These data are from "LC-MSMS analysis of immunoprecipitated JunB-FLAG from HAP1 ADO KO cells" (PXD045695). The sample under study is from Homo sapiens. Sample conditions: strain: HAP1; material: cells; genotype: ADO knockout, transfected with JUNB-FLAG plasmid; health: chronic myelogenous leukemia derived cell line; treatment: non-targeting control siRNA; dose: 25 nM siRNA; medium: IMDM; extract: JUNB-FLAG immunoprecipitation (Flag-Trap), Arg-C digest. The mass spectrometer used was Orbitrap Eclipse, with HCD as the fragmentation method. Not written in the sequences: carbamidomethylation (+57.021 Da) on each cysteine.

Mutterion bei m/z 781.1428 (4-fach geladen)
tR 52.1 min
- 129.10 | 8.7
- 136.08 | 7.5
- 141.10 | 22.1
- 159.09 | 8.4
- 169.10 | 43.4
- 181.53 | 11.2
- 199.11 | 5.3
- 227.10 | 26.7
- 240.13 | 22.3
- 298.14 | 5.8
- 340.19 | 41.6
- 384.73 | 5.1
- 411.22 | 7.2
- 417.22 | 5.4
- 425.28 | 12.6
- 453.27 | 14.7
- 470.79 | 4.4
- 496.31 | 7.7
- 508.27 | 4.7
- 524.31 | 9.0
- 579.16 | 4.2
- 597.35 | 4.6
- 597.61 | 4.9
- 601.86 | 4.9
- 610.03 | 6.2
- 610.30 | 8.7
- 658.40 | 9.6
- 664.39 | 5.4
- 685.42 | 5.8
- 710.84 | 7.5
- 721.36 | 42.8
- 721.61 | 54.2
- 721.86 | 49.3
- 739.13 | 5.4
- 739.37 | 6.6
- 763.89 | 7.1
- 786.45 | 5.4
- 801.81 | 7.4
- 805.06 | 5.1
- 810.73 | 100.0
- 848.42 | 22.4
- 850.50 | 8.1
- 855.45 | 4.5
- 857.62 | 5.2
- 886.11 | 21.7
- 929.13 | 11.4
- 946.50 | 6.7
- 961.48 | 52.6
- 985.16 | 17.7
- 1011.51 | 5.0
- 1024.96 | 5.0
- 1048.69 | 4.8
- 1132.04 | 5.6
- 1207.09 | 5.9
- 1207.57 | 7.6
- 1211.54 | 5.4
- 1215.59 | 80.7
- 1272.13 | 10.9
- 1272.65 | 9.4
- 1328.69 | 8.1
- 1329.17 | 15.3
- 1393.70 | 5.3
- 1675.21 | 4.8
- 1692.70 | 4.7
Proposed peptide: APAPELLPANVAGRETDAESWCQKLNQR, 90%
Modified residues: only the fixed ones
Formula: C133H213N41O44S
Calculated mass: 3120.5411 Da
Species: Homo sapiens
Residues whose order the peaks leave open: A1-P2, P8-E19, S20-W21, K24-L25, N26-R28
Annotated peaks:
* 417.22 = y3+
* 658.40 = y5+
* 786.45 = y6+
* 946.50 = y7+
* 610.30 = y9++
* 1215.59 = y21++
* 810.73 = y21+++
* 1272.13 = y22++
* 848.42 = y22+++
* 886.11 = y23+++
* 929.13 = y24+++
* 961.48 = y25+++
* 721.36 = y25++++
* 985.16 = y26+++
* 169.10 = b2+
* 240.13 = b3+
* 141.10 = a2+
* 199.11 = int PE-CO
* 227.10 = int PE
* 298.14 = int APE
* 340.19 = int PEL
* 411.22 = int APEL
* 453.27 = int PELL
* 159.09 = imm(W)
* 721.61 = y25++++ M+1
* 721.86 = y25++++ M+2